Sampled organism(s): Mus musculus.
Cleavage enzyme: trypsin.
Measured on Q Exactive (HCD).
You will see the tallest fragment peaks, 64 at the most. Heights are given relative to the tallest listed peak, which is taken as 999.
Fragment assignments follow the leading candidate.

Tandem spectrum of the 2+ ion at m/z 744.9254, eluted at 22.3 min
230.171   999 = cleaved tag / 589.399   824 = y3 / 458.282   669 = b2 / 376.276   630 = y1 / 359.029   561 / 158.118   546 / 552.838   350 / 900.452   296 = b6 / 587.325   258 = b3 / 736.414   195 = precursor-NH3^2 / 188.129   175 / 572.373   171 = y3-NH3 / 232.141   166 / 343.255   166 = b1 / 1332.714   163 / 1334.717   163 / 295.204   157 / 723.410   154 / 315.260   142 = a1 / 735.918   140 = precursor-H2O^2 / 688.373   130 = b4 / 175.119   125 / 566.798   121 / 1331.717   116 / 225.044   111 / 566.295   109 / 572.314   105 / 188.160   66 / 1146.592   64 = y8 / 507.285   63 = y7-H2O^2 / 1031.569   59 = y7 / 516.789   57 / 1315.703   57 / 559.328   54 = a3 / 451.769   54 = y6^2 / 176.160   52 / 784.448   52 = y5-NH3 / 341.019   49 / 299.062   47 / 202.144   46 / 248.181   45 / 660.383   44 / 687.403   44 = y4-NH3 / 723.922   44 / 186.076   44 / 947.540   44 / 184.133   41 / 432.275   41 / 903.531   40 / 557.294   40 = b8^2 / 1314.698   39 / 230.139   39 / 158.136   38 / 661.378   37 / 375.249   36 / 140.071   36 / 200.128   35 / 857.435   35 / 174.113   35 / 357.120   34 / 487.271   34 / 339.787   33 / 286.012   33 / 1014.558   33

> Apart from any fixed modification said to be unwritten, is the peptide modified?
Yes, it carries a TMT 6/10/11-plex tag on the N-terminus and a TMT 6/10/11-plex tag on K9.

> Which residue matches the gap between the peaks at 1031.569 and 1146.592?
A difference of 115.023 is observed; it matches aspartate (D), residue mass 115.027.

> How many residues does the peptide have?
The peptide is 9 residues long.

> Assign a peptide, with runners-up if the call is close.
[+229.1629]-LDETPDGRK[+229.1629]
ID confidence: 0.98

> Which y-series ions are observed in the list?
y1, y3, y6, y7 and y8.

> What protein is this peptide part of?
Glycerol-3-phosphate acyltransferase 1, mitochondrial (Gpam, Q61586), residues 280 to 288.